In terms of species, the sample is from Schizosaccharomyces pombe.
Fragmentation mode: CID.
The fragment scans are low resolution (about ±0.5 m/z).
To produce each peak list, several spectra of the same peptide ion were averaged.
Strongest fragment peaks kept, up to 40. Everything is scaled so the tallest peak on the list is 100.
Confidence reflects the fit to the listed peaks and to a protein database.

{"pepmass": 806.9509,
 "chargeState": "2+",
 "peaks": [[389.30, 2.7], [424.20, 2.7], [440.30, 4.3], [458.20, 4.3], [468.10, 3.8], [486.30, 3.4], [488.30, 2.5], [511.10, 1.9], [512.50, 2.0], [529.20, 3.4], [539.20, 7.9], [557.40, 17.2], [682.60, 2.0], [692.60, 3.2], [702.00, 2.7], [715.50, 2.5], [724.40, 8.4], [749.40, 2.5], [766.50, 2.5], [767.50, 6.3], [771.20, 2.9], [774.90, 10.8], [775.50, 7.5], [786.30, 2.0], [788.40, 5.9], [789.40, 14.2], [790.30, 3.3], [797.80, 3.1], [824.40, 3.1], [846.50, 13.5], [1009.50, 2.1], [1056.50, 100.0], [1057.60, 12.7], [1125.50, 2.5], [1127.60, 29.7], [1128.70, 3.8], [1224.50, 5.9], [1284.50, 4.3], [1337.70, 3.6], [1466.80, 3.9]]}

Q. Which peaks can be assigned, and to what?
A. y3 +LEK = 389.30, y4 +V = 488.30, y6 +GF = 692.60, y7 +P = 789.40, y8 +G = 846.50, y10 +PL = 1056.50, y11 +A = 1127.60, b5 = 486.30, b6 +A = 557.40, b8 +PL = 767.50, b9 +G = 824.40, b12 +PGF = 1125.50, b13 +V = 1224.50, b14 +L = 1337.70, b15 +E = 1466.80, b5-18 = 468.10, b6-18 = 539.20, b8-18 = 749.40, a5 = 458.20, a6 = 529.20, y7 iso1 = 790.30, y10 iso1 = 1057.60, y11 iso1 = 1128.70

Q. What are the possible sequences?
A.
1) AVDSLAPLGPGFVLEK - very high

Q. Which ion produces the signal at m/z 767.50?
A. m/z 767.50 is labelled b8, which refers to the first 8 residues (AVDSLAPL), charge 1+.

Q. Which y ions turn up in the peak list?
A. y3, y4, y6, y7, y8, y10 and y11.

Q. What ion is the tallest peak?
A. The signal at m/z 1056.50 corresponds to y10, namely the last 10 residues (PLGPGFVLEK), charge 1+.